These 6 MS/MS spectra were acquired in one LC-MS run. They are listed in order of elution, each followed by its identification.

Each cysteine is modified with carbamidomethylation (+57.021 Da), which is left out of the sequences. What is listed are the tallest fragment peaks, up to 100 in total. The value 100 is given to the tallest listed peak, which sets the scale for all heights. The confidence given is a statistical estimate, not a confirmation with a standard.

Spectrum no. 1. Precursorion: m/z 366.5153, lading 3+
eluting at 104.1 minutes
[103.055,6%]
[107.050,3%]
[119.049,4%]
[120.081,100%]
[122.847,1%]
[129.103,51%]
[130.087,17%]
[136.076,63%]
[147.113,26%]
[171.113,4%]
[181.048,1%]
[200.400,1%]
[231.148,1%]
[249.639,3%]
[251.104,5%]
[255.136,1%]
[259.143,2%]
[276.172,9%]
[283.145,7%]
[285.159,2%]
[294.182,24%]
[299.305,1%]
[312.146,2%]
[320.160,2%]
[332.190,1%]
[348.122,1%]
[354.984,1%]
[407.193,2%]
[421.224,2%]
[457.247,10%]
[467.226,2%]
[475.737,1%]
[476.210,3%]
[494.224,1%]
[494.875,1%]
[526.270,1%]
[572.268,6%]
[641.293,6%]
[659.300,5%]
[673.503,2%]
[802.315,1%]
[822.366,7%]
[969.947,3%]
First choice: FKYSDYFK
Assignment confidence: 99%
Alternatives: -
Assigned peaks: 120.081: imm. F, 129.103: y1-H2O, 130.087: y1-NH3, 136.076: imm. Y, 147.113: y1, 251.104: YS internal, 259.143: b2-NH3, 276.172: b2, 294.182: y2, 312.146: b5-H2O++, 421.224: b3-H2O, 457.247: y3, 467.226: y7-NH3++, 475.737: y7++, 476.210: b7++, 494.224: KYSD internal, 526.270: b4, 572.268: y4, 641.293: b5, 659.300: y5, 822.366: y6

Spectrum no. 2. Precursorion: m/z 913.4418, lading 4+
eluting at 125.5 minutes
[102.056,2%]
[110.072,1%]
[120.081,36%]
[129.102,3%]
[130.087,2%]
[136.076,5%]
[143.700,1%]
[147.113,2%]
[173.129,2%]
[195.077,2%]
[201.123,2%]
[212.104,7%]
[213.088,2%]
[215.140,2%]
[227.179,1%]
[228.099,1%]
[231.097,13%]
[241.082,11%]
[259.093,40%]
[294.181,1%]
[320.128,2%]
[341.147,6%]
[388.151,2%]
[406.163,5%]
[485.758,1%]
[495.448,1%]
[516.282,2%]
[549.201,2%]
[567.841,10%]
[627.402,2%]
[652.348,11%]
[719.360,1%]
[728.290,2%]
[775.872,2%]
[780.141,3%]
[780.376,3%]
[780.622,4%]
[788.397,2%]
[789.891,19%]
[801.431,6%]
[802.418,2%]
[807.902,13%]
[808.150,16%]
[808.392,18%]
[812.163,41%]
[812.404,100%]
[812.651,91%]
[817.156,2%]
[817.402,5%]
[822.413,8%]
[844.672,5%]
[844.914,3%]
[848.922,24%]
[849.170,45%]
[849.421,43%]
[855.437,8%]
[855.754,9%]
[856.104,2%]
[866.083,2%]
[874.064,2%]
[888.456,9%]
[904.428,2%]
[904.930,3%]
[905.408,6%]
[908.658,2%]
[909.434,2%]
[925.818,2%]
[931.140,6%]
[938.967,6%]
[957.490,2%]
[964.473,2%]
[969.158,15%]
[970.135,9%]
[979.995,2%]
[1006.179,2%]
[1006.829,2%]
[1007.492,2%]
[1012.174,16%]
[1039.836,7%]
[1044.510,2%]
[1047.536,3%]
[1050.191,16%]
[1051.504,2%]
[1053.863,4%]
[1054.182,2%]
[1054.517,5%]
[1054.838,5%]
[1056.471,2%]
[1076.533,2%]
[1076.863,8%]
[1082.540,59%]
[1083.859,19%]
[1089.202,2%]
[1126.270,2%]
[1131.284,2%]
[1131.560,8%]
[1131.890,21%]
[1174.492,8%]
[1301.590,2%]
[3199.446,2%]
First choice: EEFPNENQVVFARVDCDQHSDIAQRYRISK
Assignment confidence: 90%
Alternatives: -
Assigned peaks: 102.056: a1, 110.072: imm. H, 120.081: imm. F, 129.102: y1-H2O, 130.087: y1-NH3, 136.076: imm. Y, 147.113: y1, 231.097: a2, 241.082: b2-H2O, 259.093: b2, 341.147: PNE internal, 388.151: b3-H2O, 406.163: b3, 567.841: y9++, 728.290: b6-H2O, 801.431: y13++, 822.413: y20+++, 848.922: y28++++, 849.170: y28++++ isotope, 849.421: y28++++ 2nd isotope, 855.437: y21+++, 888.456: y22+++, 931.140: y23+++, 938.967: y15++, 969.158: y24+++, 1012.174: y25+++, 1050.191: y26+++, 1082.540: y27+++, 1131.560: y28+++, 1131.890: y28+++ isotope

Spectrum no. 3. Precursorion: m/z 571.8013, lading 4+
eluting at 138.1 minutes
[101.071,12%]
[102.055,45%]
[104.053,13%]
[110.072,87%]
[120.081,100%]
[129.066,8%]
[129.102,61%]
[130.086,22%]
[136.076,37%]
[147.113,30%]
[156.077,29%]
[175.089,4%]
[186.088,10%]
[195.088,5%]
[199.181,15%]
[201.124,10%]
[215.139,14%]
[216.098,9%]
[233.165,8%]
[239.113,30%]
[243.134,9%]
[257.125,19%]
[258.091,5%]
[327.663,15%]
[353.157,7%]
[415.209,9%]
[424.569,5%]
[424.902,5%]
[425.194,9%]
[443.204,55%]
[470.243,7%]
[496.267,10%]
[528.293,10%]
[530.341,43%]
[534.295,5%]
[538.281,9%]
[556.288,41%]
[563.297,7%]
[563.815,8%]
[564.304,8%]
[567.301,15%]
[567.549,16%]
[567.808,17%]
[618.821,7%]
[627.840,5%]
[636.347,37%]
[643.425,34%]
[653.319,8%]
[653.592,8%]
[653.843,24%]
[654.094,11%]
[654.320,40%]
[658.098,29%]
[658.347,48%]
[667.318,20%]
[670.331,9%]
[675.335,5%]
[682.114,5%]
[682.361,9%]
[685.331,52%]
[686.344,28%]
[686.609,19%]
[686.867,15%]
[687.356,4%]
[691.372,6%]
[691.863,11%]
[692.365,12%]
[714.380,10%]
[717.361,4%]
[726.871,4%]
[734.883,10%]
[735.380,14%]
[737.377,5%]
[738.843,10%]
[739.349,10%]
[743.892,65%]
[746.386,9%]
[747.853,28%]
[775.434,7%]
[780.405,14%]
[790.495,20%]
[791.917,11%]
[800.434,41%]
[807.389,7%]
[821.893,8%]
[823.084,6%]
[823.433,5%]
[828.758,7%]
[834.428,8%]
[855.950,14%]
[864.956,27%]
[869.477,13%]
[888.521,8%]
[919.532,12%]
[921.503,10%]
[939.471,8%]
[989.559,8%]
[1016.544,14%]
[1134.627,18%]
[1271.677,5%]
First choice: HTGFLEISQHSQEFINRLK
Assignment confidence: 99%
Alternatives: -
Assigned peaks: 101.071: imm. Q, 102.055: imm. E, 110.072: imm. H, 120.081: imm. F, 129.102: y1-H2O, 130.086: y1-NH3, 147.113: y1, 201.124: IS internal, 215.139: LE-CO internal, 216.098: SQ internal, 239.113: b2, 243.134: LE internal, 353.157: SQH internal, 415.209: a4, 424.569: y10+++, 424.902: y10+++ isotope, 425.194: b4-H2O, 443.204: b4, 496.267: y12+++, 528.293: a5, 530.341: y4, 538.281: b5-H2O, 556.288: b5, 567.301: precursor-H2O++++, 567.549: precursor-NH3++++, 636.347: y10++, 643.425: y5, 667.318: b6-H2O, 685.331: b6, 691.372: y11-H2O++, 691.863: y11-NH3++, 692.365: y11-NH3++ isotope, 734.883: y12-H2O++, 735.380: y12-NH3++, 738.843: b13-H2O++, 739.349: b13-H2O++ isotope, 743.892: y12++, 747.853: b13++, 780.405: b7-H2O, 790.495: y6, 791.917: y13-NH3++, 800.434: y13++, 855.950: y14-H2O++, 864.956: y14++, 919.532: y7, 921.503: y15++, 1134.627: y9, 1271.677: y10

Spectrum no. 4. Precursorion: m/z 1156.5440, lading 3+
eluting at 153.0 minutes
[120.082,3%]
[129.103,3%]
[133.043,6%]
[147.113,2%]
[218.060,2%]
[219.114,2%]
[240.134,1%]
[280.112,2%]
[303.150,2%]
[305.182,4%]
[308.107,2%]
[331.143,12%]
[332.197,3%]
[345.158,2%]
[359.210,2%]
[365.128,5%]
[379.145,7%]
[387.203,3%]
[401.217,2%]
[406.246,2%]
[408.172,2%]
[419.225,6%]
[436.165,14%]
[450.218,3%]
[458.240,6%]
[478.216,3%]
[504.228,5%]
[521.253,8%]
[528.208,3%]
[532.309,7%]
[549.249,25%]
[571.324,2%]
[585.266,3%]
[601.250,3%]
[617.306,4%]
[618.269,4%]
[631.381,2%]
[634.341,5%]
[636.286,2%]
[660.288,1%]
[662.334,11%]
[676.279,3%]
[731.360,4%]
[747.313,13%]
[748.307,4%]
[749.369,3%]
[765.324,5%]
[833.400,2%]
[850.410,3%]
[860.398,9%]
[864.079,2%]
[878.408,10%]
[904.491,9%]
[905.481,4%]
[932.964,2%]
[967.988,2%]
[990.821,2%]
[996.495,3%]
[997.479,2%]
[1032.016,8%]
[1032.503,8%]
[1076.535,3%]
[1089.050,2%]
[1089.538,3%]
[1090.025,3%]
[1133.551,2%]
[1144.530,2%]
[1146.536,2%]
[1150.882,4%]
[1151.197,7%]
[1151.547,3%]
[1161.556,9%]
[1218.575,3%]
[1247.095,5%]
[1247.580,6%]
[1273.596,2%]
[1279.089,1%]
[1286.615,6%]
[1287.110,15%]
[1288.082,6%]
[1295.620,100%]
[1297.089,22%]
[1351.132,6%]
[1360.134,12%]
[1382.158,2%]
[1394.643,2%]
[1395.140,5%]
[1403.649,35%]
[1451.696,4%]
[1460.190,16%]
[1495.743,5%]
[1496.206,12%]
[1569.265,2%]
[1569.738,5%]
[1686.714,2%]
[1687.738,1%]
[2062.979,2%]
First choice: IGCFALSEPGNGSDAGAASTTARAEGDSWVLNGTK
Assignment confidence: 99%
Alternatives: -
Assigned peaks: 120.082: imm. F, 129.103: y1-H2O, 133.043: imm. C(cam), 147.113: y1, 218.060: GC internal, 219.114: FA internal, 280.112: CF-CO internal, 303.150: a3, 305.182: y3, 308.107: CF internal, 331.143: b3, 332.197: FAL internal, 365.128: GCF internal, 379.145: CFA internal, 401.217: y4-H2O, 419.225: y4, 436.165: GCFA internal, 450.218: a4, 478.216: b4, 521.253: a5, 528.208: PGNGSD internal, 532.309: y5, 549.249: b5, 631.381: y6, 634.341: a6, 662.334: b6, 731.360: b7-H2O, 749.369: b7, 850.410: a8, 860.398: b8-H2O, 878.408: b8, 904.491: y8, 967.988: y19++, 996.495: y20++, 1032.016: y21++, 1076.535: y10, 1089.538: y22++, 1146.536: b11, 1150.882: precursor-NH3+++, 1161.556: y24++, 1218.575: y25++, 1247.095: y26++, 1286.615: y27-H2O++, 1287.110: y27-NH3++, 1295.620: y27++, 1351.132: y28-H2O++, 1360.134: y28++, 1394.643: y29-H2O++, 1395.140: y29-NH3++, 1403.649: y29++, 1451.696: y30-NH3++, 1460.190: y30++, 1569.265: y32++

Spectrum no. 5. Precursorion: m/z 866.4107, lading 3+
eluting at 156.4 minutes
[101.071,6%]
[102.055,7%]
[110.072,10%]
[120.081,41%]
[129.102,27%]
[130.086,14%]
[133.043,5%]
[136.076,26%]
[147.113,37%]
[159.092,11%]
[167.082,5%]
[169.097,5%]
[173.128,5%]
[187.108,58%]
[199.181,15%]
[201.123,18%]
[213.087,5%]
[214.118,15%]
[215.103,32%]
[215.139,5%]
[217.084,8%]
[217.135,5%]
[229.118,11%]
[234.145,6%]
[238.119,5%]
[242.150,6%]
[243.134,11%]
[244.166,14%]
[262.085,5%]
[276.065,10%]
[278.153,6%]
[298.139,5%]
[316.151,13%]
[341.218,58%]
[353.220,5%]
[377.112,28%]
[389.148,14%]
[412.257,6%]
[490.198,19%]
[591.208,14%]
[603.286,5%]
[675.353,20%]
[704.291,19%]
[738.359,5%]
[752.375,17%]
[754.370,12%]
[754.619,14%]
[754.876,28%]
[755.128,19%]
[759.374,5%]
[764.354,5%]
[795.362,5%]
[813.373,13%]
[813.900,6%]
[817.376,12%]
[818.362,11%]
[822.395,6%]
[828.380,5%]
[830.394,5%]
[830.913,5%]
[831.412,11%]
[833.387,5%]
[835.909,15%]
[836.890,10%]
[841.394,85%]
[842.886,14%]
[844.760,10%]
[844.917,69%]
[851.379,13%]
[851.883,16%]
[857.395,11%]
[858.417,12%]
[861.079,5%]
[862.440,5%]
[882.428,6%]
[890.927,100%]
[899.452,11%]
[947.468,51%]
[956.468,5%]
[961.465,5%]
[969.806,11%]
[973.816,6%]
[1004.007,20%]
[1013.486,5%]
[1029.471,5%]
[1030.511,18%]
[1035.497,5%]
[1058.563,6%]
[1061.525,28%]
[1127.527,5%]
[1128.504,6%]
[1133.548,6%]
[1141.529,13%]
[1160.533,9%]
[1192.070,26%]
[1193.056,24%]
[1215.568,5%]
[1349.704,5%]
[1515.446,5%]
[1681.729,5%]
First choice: DVTCDLIVGCDGAYSTVRSHLMK
Assignment confidence: 99%
Alternatives: -
Assigned peaks: 110.072: imm. H, 129.102: y1-H2O, 130.086: y1-NH3, 133.043: imm. C(cam), 136.076: imm. Y, 147.113: y1, 173.128: VT-CO internal, 187.108: a2, 201.123: VT internal, 215.103: b2, 229.118: DL internal, 262.085: TC internal, 276.065: CD internal, 278.153: y2, 298.139: b3-H2O, 316.151: b3, 377.112: TCD internal, 389.148: CDL internal, 490.198: TCDL internal, 591.208: b5, 675.353: y12++, 704.291: b6, 817.376: b7, 841.394: y15++, 890.927: y16++, 947.468: y17++, 1004.007: y18++, 1061.525: y19++, 1160.533: b21++, 1192.070: y21++, 1349.704: y12

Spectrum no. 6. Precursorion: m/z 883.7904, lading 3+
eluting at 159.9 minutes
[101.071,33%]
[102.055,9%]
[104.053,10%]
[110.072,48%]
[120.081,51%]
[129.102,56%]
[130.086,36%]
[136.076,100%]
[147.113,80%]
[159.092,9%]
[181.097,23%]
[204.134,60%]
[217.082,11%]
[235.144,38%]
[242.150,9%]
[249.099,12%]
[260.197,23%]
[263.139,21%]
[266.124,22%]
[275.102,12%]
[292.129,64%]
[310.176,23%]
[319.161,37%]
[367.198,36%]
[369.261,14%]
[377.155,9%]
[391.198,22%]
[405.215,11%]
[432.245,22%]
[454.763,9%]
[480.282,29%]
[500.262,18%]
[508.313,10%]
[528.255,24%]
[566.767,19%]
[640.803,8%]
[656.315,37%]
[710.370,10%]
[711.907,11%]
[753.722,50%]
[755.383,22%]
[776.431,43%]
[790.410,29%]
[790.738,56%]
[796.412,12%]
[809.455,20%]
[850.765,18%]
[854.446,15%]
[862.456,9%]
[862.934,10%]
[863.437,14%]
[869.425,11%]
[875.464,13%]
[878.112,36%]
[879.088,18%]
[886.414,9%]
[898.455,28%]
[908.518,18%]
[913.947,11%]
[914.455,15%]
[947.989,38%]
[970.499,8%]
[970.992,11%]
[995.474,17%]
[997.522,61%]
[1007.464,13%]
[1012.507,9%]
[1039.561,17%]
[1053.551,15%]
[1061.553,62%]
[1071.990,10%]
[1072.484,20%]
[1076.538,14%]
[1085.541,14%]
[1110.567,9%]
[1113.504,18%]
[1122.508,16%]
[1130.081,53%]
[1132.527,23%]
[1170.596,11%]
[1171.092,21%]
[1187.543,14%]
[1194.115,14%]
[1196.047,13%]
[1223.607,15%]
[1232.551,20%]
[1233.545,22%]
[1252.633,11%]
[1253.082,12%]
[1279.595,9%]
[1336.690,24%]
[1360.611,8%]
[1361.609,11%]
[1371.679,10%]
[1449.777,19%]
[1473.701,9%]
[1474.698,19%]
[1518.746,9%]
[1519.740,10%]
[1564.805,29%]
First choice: VYQHQVVANCRALSEALTELGYK
Assignment confidence: 99%
Alternatives: -
Assigned peaks: 101.071: imm. Q, 102.055: imm. E, 110.072: imm. H, 129.102: y1-H2O, 130.086: y1-NH3, 136.076: imm. Y, 147.113: y1, 217.082: SE internal, 235.144: a2, 263.139: b2, 266.124: QH internal, 292.129: YQ internal, 310.176: y2, 367.198: y3, 391.198: b3, 480.282: y4, 500.262: a4, 528.255: b4, 656.315: b5, 710.370: y6, 753.722: y20+++, 755.383: b6, 796.412: y21+++, 850.765: y22+++, 854.446: b7, 862.934: y15++, 863.437: y15++ isotope, 869.425: b15-H2O++, 878.112: precursor-NH3+++, 898.455: y16++, 913.947: b16++, 914.455: b16++ isotope, 947.989: y17++, 970.499: b17++, 997.522: y18++, 1012.507: b18-NH3++, 1061.553: y19++, 1076.538: b19-H2O++, 1085.541: b19++, 1110.567: y10, 1130.081: y20++, 1170.596: b21++, 1171.092: b21++ isotope, 1194.115: y21++

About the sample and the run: The biological source of the sample is Homo sapiens. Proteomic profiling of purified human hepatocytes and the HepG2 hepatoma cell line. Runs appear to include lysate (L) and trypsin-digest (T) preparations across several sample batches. Protease used: trypsin. Tandem mass spectra were obtained by HCD.